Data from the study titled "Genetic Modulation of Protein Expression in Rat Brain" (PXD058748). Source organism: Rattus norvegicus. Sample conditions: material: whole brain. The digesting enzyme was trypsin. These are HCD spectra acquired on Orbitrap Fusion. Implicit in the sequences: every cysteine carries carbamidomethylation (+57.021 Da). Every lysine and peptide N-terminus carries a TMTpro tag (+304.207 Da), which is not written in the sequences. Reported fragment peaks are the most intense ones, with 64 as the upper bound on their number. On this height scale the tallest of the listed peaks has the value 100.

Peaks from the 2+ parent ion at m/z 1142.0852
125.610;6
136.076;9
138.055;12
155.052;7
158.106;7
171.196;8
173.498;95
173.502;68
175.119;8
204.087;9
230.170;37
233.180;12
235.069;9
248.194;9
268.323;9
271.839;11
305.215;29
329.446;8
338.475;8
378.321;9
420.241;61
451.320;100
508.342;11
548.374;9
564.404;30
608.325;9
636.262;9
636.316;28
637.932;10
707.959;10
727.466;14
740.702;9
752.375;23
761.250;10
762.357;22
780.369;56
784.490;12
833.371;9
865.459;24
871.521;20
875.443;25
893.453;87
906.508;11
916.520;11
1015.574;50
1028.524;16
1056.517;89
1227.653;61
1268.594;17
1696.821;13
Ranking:
* DSEGSLYPDGSSGYLK 0.99
Molecular formula: C88[13C]14H157N19[15N]4O35
Monoisotopic mass: 2282.1564 Da
Matched intensity: 64%
Cleavages seen: 11 of 15
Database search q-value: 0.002
Species: Rattus norvegicus
Precursor neutral mass: 2282.156 Da
Explained peaks: 136.076 [Imm-Y], 305.215 [tag ion], 420.241 [b1], 451.320 [y1], 564.404 [y2], 608.325 [a3], 636.316 [b3], 727.466 [y3], 752.375 [a5], 762.357 [b5-H2O], 780.369 [b5], 784.490 [y4], 865.459 [a6], 871.521 [y5], 875.443 [b6-H2O], 893.453 [b6], 1015.574 [y7], 1028.524 [a7], 1056.517 [b7], 1227.653 [y9], 1268.594 [b9]